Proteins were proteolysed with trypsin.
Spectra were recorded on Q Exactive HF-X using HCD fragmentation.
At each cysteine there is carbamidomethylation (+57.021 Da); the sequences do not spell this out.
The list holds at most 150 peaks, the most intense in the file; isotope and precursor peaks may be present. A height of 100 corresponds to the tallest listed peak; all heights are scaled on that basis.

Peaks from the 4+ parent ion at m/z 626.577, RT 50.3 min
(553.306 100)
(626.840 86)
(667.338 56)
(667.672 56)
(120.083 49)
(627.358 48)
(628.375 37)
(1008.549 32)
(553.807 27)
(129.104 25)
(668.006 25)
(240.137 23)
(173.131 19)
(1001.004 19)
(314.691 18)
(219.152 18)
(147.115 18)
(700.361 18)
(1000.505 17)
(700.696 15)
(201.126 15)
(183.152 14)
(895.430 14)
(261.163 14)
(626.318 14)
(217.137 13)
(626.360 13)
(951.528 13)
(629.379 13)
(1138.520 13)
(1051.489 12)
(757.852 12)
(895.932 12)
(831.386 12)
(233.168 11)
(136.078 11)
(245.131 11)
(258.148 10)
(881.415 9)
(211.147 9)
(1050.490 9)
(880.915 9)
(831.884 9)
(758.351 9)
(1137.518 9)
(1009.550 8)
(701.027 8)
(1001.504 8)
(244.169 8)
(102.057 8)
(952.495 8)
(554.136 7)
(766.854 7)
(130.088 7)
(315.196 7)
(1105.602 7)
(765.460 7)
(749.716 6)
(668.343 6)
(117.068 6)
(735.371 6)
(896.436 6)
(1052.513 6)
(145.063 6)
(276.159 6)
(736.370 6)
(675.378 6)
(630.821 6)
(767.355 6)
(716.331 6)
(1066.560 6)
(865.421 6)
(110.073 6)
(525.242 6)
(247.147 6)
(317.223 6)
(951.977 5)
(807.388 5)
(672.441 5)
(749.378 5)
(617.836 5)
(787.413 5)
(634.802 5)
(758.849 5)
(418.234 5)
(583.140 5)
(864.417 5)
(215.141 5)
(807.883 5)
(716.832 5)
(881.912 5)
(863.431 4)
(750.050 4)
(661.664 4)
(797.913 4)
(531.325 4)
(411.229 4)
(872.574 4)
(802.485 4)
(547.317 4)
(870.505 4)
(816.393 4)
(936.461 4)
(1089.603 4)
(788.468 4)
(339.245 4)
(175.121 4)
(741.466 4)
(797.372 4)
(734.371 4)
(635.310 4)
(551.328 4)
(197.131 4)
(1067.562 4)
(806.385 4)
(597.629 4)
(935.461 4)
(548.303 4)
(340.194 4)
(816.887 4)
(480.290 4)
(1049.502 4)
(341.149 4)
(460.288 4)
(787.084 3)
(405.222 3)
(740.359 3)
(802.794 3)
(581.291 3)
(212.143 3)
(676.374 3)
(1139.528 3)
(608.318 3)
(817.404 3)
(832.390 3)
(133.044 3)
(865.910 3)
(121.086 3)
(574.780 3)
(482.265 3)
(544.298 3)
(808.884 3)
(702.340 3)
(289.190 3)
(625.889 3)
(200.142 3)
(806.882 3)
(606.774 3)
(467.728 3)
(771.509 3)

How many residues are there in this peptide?
23 amino acid residues.

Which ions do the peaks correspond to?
[(147.115, "y1"), (276.159, "y2"), (460.288, "y4"), (547.317, "y5"), (675.378, "y6"), (788.468, "y7"), (951.528, "y8"), (1066.560, "y9"), (630.821, "y11++"), (831.386, "y15++"), (895.430, "y16++"), (951.977, "y17++"), (1000.505, "y18++"), (667.338, "y18+++"), (700.361, "y19+++"), (749.378, "y20+++"), (787.084, "y21+++"), (145.063, "b2"), (258.148, "b3"), (405.222, "b4"), (129.104, "y1-H2O"), (130.088, "y1-NH3"), (240.137, "b3-H2O"), (1049.502, "b20-NH3++"), (117.068, "a2"), (339.245, "int. PLK"), (102.057, "Imm-E"), (110.073, "Imm-H"), (120.083, "Imm-F"), (136.078, "Imm-Y"), (121.086, "Imm-F iso1"), (667.672, "y18+++ iso1"), (668.006, "y18+++ iso2"), (668.343, "y18+++ iso3"), (700.696, "y19+++ iso1"), (701.027, "y19+++ iso2"), (749.716, "y20+++ iso1"), (750.050, "y20+++ iso2"), (787.413, "y21+++ iso1"), (831.884, "y15++ iso1"), (832.390, "y15++ iso2"), (895.932, "y16++ iso1"), (896.436, "y16++ iso2"), (1001.004, "y18++ iso1"), (1001.504, "y18++ iso2"), (1067.562, "y9 iso1")]

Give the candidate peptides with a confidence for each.
  GSLFVPLKGDNDGHDYIQSAIEK: secure
Probably co-isolated: FPGGETLAYGLK [z=2] - b2 245.131, y3 317.223, y4 480.290, y5 551.328, y7 765.460, b9 936.461, y10 1008.549, y11 1105.602